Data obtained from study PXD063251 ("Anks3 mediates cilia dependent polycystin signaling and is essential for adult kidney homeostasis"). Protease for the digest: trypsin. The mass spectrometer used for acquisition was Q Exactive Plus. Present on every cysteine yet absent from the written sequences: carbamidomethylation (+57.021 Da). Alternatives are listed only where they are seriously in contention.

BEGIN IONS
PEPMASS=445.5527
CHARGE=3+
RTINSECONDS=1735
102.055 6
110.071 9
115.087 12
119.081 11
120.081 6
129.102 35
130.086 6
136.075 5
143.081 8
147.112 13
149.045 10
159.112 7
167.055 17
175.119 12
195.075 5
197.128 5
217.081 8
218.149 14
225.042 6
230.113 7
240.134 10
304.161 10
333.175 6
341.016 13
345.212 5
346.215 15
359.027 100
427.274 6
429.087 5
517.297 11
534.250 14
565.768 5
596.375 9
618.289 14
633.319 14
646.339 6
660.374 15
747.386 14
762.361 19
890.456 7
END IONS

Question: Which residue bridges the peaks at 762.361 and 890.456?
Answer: The difference is 128.095, which corresponds to lysine (K), residue mass 128.095.

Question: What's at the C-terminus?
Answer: It is arginine (R).

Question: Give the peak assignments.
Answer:
175.119 y1+ +R
304.161 y2+ +E
534.250 y4+ +TE
633.319 y5+ +V
762.361 y6+ +E
890.456 y7+ +K
618.289 y10++ +SEE
565.768 y9-H2O++
159.112 a2+
102.055 Imm-E

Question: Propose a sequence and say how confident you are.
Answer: VSEEKEVTEER (confidence 0.99)

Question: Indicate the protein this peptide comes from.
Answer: Protein hinderin (Kiaa1328, Q6NZK5), residues 111 to 121; number of other genes with the same peptide: 1.